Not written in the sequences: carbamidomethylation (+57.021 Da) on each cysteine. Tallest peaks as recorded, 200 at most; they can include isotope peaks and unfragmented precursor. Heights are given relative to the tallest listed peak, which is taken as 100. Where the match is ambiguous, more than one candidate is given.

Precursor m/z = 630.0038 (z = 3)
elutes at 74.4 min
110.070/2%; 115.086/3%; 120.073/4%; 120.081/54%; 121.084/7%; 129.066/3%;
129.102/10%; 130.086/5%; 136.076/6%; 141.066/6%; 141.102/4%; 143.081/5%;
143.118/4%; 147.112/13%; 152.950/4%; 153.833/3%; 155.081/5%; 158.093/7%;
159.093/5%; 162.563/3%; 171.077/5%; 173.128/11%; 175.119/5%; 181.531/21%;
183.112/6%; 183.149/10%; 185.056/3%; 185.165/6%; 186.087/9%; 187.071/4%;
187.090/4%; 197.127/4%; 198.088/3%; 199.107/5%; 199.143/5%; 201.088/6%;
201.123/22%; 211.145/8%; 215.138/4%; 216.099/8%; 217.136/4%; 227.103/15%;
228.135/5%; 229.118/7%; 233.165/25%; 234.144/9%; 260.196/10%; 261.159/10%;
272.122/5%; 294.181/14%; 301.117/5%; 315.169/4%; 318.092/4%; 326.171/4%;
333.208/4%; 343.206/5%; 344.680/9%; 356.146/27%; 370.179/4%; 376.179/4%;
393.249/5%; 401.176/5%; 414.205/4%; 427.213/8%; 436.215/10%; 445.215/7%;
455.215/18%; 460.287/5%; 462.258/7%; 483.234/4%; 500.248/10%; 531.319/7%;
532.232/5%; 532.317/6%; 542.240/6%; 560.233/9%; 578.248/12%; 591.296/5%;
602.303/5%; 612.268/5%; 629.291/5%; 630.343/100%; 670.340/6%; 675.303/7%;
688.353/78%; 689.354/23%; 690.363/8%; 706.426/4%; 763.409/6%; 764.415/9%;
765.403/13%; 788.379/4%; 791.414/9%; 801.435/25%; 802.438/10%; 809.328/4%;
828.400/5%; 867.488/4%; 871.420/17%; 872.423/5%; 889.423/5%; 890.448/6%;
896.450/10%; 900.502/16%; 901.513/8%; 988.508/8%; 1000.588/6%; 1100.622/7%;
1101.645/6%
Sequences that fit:
* LFDSDPITVVLPEEVSK	99%
Molecular formula: C86H138N18O29
Calculated mass: 1886.9877 Da
Mass error: +1.0 ppm
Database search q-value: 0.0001
Protein: Clusterin (Clu, Q06890)
Location: 408-424
Protein's organism: Mus musculus
Fragment assignments:
147.11: y1
234.14: y2
333.21: y3
462.26: y4
591.30: y5
688.35: y6
344.68: y6(2+)
801.44: y7
900.50: y8
1100.62: y10
261.16: b2
578.25: b5
675.30: b6
788.38: b7
889.42: b8
988.51: b9
129.10: y1-18
130.09: y1-17
670.34: y6-18
445.22: b4-18
560.23: b5-18
871.42: b8-18
233.17: a2
318.09: DSD internal
326.17: DPI internal
356.15: PEE internal
455.22: PEEV internal
120.08: immonium F
121.08: immonium F isotope
689.35: y6 isotope
690.36: y6 2nd isotope
802.44: y7 isotope
872.42: b8-18 isotope
901.51: y8 isotope

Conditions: Sample source (organism): Mus musculus. Experimental condition: material: liver extracellular matrix scaffold; genotype: wild type (Mfap2+/+ littermate); treatment: carbon tetrachloride (CCl4) injection; time: 8 weeks of CCl4; extract: decellularized insoluble matrix, in-solution digest. Proteins were cut into peptides with trypsin. Instrument: LTQ Orbitrap Elite, HCD.